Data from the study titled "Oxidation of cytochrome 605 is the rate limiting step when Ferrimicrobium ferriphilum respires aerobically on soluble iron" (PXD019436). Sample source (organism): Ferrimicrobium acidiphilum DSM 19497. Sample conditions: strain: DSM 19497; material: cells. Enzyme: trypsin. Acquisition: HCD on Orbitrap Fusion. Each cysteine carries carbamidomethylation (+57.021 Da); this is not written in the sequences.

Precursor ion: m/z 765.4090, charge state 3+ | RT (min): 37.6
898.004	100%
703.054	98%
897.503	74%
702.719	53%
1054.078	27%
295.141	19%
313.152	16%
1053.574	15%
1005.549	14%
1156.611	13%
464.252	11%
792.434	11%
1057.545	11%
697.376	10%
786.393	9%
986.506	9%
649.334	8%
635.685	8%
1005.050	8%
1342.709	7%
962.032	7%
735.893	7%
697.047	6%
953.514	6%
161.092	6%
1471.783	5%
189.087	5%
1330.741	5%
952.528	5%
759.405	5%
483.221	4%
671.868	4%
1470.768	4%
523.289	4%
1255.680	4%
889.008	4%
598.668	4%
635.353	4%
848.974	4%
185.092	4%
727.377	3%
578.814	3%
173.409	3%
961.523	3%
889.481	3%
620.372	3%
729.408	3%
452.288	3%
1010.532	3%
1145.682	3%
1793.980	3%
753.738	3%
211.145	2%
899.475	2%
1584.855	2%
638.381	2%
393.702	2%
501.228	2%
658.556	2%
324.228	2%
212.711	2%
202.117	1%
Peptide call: STPSQPIIQSVVASIHGQPYGK, probability 0.99
Chemical formula: C102H164N28O32
Monoisotopic mass: 2293.2066 Da
Explained intensity: 87%
Bonds covered: 16 of 21
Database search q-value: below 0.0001
Protein match: Ycf48-like protein (hcf1363, A0A0D8FRF0)
Location: 51-72
Organism: Ferrimicrobium acidiphilum
Measured neutral mass: 2293.205 Da
Peptide ends: one end was not made by the enzyme
Marked peaks: 898.004 y17^2 iso1 | 703.054 y20^3 iso1 | 897.503 y17^2 | 702.719 y20^3 | 1054.078 y20^2 iso1 | 295.141 PSQ-18 internal | 313.152 PSQ internal | 1053.574 y20^2 | 1005.549 y19^2 iso1 | 1156.611 y11 | 464.252 y4 | 792.434 y15^2 | 1057.545 y10 | 786.393 y7 | 986.506 y9 | 649.334 y6 | 1005.050 y19^2 | 1342.709 y13 | 735.893 y14^2 | 161.092 a2 | 1471.783 y14 iso1 | 189.087 b2 | 952.528 b9 | 759.405 precursor-18^3 | 483.221 b5-18 | 671.868 y13^2 | 1470.768 y14 | 523.289 PSQPI internal | 1255.680 y12 | 848.974 y16^2 | 727.377 y14-17^2 | 578.814 y11^2 | 961.523 y18^2 | 452.288 QPII internal | 1793.980 y17 | 899.475 y8 | 393.702 y7^2 | 501.228 b5 | 324.228 PII internal